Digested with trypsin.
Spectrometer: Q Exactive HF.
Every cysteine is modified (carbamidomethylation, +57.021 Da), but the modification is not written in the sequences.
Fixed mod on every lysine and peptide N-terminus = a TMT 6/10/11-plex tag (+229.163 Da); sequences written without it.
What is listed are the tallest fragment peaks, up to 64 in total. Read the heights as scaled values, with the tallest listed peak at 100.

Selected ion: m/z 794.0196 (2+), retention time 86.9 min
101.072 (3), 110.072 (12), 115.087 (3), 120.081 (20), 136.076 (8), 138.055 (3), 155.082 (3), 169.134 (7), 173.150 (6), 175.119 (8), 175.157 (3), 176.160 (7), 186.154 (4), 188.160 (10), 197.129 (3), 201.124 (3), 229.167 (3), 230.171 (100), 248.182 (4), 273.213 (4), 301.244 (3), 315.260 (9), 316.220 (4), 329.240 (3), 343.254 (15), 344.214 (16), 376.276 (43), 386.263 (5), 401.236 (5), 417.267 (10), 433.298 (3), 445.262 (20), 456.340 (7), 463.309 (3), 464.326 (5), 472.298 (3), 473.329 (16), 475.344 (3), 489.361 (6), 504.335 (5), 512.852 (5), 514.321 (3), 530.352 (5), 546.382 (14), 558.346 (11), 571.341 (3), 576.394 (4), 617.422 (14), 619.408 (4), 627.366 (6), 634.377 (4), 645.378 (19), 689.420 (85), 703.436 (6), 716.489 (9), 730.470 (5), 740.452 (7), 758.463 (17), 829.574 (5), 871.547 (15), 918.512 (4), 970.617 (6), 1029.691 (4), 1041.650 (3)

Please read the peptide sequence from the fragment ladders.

A precursor at m/z 794.0196 with charge 2+ means a neutral mass of 1586.025 Da.

y ladder, starting at 19.018 for water plus a proton, read from the C-terminus:
y1 376.276: +357.258 = K(+229.16)
y2 489.361: +113.085 = L/I
y3 546.382: +57.021 = G
y4 617.422: +71.040 = A
y5 716.489: +99.067 = V
y6 829.574: +113.085 = L/I
y8 1029.691: +200.117 = a gap consistent with L/I + S, or T + V
Interval from the last y ion to the full peptide (MH+): 557.34 = an unread stretch

b series, reading in from the N-terminus, initial value a proton (1.007):
b1 344.214: +343.207 = N with the terminal +229.16
b2 445.262: +101.048 = T
b3 558.346: +113.084 = L/I
b4 645.378: +87.032 = S
b5 758.463: +113.085 = L/I
b6 871.547: +113.084 = L/I
b7 970.617: +99.070 = V
b8 1041.650: +71.033 = A
Gap from the last b ion to MH+ - H2O: 527.37 = an unread stretch

With a calculated mass of 1586.017 Da, NTISLLVAGLK is the matched peptide. The ladders do not distinguish L from I.

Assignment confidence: 99%
Identified fragments: 376.276 (y1); 489.361 (y2); 546.382 (y3); 617.422 (y4); 716.489 (y5); 829.574 (y6); 1029.691 (y8); 344.214 (b1); 445.262 (b2); 558.346 (b3); 645.378 (b4); 758.463 (b5); 871.547 (b6); 970.617 (b7); 1041.650 (b8); 627.366 (b4-H2O); 740.452 (b5-H2O); 316.220 (a1); 417.267 (a2); 530.352 (a3); 730.470 (a5); 230.171 (intact tag)